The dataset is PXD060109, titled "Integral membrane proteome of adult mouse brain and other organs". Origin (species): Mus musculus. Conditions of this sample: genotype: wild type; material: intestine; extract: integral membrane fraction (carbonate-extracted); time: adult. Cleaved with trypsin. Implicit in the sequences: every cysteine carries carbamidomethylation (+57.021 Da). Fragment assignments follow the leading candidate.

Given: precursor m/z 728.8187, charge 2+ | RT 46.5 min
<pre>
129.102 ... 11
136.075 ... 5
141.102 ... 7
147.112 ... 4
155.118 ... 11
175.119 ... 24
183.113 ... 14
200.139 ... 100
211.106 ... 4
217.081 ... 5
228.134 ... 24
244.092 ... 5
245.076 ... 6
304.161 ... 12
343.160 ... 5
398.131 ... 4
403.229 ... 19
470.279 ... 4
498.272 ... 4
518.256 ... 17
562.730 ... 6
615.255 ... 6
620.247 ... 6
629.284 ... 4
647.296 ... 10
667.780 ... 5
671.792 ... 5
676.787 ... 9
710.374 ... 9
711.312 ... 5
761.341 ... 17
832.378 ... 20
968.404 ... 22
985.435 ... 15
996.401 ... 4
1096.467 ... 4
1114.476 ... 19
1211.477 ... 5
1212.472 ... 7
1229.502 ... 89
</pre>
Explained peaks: y1+ (175.119), a2+ (200.139), b2-NH3+ (211.106), int(DE-CO) (217.081), b2+ (228.134), int(NE) (244.092), int(DE) (245.076), y2+ (304.161), b3+ (343.160), int(DEH[+15.9949]) (398.131), y3+ (403.229), y4+ (518.256), y10++ (615.255), y5-H2O+ (629.284), y5+ (647.296), y11++ (671.792), y6+ (761.341), y7+ (832.378), y8-NH3+ (968.404), y8+ (985.435), y9-H2O+ (1096.467), y9+ (1114.476), y10-NH3+ (1212.472), y10+ (1229.502)
Candidate: NIDEH[+15.9949]ANEDVER, strong
Modifications: oxidation on H5
Formula: C57H89N19O26
Theoretical neutral mass: 1455.6226 Da
Bond coverage: 11 of 11
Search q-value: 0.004
Protein match: Ras-related protein Rab-10 (Rab10, P61027)
Neutral mass: 1455.623 Da